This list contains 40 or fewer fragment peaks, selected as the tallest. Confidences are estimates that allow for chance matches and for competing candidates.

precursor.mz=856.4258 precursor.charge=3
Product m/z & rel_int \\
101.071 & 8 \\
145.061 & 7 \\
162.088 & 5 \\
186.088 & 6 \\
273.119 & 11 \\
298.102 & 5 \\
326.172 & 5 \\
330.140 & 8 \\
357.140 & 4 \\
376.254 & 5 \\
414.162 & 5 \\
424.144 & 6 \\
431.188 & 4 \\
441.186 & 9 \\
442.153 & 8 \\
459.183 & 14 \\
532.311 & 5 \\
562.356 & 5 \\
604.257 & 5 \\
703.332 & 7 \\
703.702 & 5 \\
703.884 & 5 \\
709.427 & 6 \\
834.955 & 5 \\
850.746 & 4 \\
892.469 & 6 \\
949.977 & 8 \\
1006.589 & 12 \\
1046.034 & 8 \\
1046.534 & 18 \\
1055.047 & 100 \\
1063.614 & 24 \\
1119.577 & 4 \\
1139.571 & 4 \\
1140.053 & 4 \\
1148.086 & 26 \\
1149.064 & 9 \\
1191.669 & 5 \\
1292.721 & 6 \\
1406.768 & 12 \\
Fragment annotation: 376.254 -> y3 +TKK; 562.356 -> y5 +SV; 709.427 -> y6 +F; 1006.589 -> y9 +PSL; 1063.614 -> y10 +G; 532.311 -> y10++; 1191.669 -> y11 +Q; 1292.721 -> y12 +T; 1406.768 -> y13 +N; 703.884 -> y13++; 834.955 -> y15++ +YV; 892.469 -> y16++ +D; 949.977 -> y17++ +D; 1055.047 -> y19++ +PL; 1119.577 -> y20++ +E; 1148.086 -> y21++ +G; 145.061 -> b2 +SG; 273.119 -> b3 +Q; 330.140 -> b4 +G; 459.183 -> b5 +E; 1046.034 -> y19-H2O++; 1046.534 -> y19-NH3++; 1139.571 -> y21-NH3++; 442.153 -> b5-NH3; 431.188 -> a5; 850.746 -> parent-NH3+++; 186.088 -> internal GQ; 326.172 -> internal PLD; 604.257 -> internal PLDDY; 703.332 -> internal PLDDYV; 101.071 -> imm. Q
Candidates, best first:
1. SGQGEPLDDYVNTQGPSLFSVTKK | near certain, 99%
Mods: none; Elemental formula: C112H175N29O40; Calculated mass: 2566.2551 Da; Matched intensity: 87%; Bond coverage: 15 of 23; Precursor neutral mass: 2566.256 Da

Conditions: Experimental condition: run type: standard. Fragmented by HCD. Material: synthetic peptides.